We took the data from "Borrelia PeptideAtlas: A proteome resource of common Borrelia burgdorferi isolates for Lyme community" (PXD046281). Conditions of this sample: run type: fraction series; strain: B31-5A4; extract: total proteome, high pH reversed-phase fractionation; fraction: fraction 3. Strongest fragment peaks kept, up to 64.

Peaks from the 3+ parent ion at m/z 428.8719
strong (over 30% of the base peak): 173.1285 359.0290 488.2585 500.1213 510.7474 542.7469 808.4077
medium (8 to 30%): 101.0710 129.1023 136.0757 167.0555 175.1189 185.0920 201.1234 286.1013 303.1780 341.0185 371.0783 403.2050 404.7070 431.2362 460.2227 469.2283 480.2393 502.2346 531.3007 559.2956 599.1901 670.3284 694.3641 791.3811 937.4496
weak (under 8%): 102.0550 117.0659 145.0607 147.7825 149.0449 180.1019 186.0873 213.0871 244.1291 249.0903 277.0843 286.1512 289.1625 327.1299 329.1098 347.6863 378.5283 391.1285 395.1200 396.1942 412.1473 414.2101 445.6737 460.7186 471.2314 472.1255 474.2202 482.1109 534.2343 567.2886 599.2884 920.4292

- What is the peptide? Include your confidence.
  SLM[+15.9949]ENYKNNR
Confidence in the match: 99%

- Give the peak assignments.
  102.0550 Imm-E | 136.0757 Imm-Y | 173.1285 a2 | 175.1189 y1 | 201.1234 b2 | 249.0903 int M[+15.9949]E-CO | 277.0843 int M[+15.9949]E | 289.1625 y2 | 347.6863 y5^2 | 391.1285 int M[+15.9949]EN | 396.1942 y6-NH3^2 | 403.2050 y3 | 404.7070 y6^2 | 460.2227 y7-H2O^2 | 460.7186 y7-NH3^2 | 469.2283 y7^2 | 510.7474 y8-CH4SO^2 | 531.3007 y4 | 534.2343 y8-NH3^2 | 542.7469 y8^2 | 567.2886 y9-CH4SO^2 | 599.2884 y9^2 | 694.3641 y5 | 791.3811 y6-NH3 | 808.4077 y6 | 920.4292 y7-NH3 | 937.4496 y7

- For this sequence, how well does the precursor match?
  The theoretical value, m/z 428.8716, yields a relative error of +0.8 ppm.

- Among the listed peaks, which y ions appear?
  y1, y2, y3, y4, y5, y6, y7, y8 and y9.

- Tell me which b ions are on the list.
  b2.

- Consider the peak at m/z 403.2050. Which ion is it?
  m/z 403.2050 is labelled y3, which refers to the last 3 residues (NNR), charge 1+.